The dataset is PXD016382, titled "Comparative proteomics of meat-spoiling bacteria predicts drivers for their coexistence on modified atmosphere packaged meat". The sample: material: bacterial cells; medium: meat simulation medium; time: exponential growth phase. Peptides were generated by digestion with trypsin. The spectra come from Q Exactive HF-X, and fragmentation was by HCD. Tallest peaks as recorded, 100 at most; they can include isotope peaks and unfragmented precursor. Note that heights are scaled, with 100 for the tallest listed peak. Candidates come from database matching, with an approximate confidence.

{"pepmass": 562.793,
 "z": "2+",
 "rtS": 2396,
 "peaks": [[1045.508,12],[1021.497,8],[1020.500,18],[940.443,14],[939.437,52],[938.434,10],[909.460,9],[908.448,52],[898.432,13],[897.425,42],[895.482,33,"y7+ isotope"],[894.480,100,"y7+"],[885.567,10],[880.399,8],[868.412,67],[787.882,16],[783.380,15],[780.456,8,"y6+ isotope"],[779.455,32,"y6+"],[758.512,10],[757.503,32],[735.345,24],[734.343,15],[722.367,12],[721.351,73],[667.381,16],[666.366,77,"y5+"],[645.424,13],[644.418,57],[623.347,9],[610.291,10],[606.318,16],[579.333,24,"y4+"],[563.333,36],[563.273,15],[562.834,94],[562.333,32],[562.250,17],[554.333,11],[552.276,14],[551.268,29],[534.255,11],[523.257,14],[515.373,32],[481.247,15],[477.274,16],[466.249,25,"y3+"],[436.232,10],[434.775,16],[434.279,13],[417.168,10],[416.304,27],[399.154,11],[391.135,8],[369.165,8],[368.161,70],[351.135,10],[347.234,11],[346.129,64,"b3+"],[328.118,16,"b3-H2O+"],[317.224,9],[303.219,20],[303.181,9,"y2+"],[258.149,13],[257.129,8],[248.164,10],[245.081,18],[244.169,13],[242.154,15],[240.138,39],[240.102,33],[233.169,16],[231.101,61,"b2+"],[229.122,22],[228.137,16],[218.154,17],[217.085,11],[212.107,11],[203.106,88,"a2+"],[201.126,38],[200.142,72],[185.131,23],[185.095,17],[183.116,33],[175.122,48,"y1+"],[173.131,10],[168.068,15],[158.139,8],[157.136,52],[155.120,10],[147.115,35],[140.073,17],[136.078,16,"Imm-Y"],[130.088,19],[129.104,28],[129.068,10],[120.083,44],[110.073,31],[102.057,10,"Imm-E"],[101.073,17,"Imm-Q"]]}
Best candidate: TEDLSLYQR - secure
Chemical formula: C48H77N13O18; Share of listed intensity explained: 25%; Backbone bonds with an ion: 7 of 8; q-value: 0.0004; Protein match: Protein translocase subunit SecA (secA, A0A2X0Q177); Location: 223-231; Neutral mass: 1123.571 Da; Order not shown by the fragments: T1-E2